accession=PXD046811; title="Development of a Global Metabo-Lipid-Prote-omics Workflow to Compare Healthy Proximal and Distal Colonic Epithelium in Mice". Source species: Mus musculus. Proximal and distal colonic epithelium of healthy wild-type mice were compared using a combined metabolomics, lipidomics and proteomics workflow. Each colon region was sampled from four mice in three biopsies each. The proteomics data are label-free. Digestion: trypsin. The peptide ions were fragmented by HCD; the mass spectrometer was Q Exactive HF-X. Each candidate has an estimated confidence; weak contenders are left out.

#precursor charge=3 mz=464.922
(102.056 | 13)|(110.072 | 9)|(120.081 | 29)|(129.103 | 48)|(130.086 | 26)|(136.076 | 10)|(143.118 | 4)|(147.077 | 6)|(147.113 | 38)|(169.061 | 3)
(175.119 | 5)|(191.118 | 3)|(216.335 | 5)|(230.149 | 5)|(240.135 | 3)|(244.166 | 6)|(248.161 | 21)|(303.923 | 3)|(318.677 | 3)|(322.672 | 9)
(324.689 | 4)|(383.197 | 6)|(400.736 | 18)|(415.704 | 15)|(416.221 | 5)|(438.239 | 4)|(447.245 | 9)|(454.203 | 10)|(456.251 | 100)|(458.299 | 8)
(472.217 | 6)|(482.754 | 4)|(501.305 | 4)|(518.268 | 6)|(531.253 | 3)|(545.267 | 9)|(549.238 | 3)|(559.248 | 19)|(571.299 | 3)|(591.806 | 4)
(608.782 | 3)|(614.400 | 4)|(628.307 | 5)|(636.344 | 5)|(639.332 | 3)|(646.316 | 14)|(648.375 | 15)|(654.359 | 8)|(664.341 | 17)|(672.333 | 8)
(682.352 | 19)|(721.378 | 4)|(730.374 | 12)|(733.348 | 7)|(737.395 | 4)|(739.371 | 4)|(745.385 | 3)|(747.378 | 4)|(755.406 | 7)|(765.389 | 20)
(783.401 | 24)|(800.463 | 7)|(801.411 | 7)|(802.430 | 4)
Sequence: TTWKEVSKASQK
Reliability: 90%
Calculated mass: 1391.7409 Da; Intensity explained: 24%; Backbone bonds with an ion: 3 of 11; Species: Mus musculus; Residues the ladder does not order: T1-E5, S7-Q11
Interpreted peaks:
147.113	y1
648.375	y6
324.689	y6^2+
646.316	b5
745.385	b6
129.103	y1-18
130.086	y1-17
416.221	y4-17
628.307	b5-18
102.056	immonium E